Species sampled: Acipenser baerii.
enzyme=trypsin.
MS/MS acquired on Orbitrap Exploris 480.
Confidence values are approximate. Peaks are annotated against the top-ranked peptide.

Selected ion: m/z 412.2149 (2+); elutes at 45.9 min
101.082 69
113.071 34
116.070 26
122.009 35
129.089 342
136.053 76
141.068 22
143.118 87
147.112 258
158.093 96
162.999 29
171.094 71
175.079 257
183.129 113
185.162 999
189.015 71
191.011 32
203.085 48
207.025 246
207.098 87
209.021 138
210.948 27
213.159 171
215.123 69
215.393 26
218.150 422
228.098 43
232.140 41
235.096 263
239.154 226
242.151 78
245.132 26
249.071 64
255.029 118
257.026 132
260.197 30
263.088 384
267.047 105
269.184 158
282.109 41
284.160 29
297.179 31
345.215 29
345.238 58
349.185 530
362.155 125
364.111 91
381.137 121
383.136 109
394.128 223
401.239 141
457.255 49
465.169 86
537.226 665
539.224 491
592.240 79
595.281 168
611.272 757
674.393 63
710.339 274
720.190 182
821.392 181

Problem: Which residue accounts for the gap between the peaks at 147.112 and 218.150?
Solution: With a residue mass of 71.037, alanine (A) matches the gap of 71.038.

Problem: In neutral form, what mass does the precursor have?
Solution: (m/z − 1.00728) × 2 = 822.415 Da.

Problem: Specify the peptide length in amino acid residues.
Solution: It has 7 residues.

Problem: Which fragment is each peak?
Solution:
y1: 147.112
y2: 218.150
y3: 349.185
y5: 611.272
y6: 710.339
b2: 213.159
b3: 362.155
a2: 185.162
int C[+45.9877]IM: 394.128
int C[+45.9877]IMA: 465.169

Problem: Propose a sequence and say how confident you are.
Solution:
- LVC[+45.9877]IMAK | 0.99

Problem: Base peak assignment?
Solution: At m/z 185.162: a2, corresponding to the first 2 residues (LV), charge 1+, minus CO.

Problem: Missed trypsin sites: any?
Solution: None present.

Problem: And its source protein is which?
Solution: enoyl-CoA hydratase (EOD39_0706, A0A444UNZ0, Acipenser ruthenus), residues 236 to 242; it is shared, with other genes numbering 2.